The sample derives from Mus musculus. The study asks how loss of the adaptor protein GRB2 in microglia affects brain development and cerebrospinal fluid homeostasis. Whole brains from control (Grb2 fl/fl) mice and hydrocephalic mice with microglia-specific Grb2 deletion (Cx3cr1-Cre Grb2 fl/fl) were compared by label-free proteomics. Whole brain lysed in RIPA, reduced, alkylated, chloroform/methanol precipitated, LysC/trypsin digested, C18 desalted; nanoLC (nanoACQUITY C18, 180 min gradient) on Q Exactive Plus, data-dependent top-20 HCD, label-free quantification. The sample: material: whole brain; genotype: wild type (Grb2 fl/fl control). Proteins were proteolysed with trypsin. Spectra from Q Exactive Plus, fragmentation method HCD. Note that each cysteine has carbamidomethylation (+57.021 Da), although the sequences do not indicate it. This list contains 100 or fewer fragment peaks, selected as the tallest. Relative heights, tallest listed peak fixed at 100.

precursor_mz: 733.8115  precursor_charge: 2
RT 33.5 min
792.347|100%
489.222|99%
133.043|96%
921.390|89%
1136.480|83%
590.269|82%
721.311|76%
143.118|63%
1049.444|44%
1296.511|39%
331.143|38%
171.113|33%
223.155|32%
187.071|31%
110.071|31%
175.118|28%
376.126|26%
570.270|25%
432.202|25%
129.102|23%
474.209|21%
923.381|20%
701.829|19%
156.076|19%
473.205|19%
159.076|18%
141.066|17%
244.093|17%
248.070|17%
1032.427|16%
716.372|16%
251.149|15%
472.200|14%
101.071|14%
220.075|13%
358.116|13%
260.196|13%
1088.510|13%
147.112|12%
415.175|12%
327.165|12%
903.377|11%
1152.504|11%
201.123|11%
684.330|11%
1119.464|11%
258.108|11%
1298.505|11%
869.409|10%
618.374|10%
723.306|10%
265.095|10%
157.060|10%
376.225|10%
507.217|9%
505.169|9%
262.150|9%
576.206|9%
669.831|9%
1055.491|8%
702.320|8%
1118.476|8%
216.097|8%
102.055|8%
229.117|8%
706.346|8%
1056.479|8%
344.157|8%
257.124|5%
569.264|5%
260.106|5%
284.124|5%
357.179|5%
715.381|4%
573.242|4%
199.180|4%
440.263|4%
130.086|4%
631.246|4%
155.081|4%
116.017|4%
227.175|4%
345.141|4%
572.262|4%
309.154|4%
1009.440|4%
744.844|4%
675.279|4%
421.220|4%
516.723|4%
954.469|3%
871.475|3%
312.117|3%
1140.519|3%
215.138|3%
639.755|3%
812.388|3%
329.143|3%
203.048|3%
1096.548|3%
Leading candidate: AVCSQEAMTGPCR [99%]
PTMs: only the fixed ones
Chemical formula: C56H95N19O21S3
Theoretical neutral mass: 1465.6112 Da
Intensity explained: 65%
Bond coverage: 10 of 12
Precursor neutral mass: 1465.608 Da
Residues whose order the peaks leave open: A1-V2, P11-C12
Explained peaks: 175.12 [y1+]; 432.20 [y3+]; 489.22 [y4+]; 590.27 [y5+]; 721.31 [y6+]; 792.35 [y7+]; 921.39 [y8+]; 1049.44 [y9+]; 1136.48 [y10+]; 1296.51 [y11+]; 171.11 [b2+]; 331.14 [b3+]; 675.28 [b6+]; 415.18 [y3-NH3+]; 472.20 [y4-NH3+]; 572.26 [y5-H2O+]; 573.24 [y5-NH3+]; 903.38 [y8-H2O+]; 1032.43 [y9-NH3+]; 1118.48 [y10-H2O+]; 1119.46 [y10-NH3+]; 639.76 [y11-H2O++]; 143.12 [a2+]; 141.07 [internal TG-H2O]; 155.08 [internal GP]; 159.08 [internal TG]; 216.10 [internal SQ]; 220.08 [internal CS-CO]; 248.07 [internal CS]; 258.11 [internal QE]; 260.11 [internal VC]; 329.14 [internal QEA]; 345.14 [internal SQE]; 358.12 [internal CSQ-H2O]; 376.13 [internal CSQ]; 505.17 [internal CSQE]; 101.07 [imm. Q]; 102.06 [imm. E]; 133.04 [imm. C(cam)]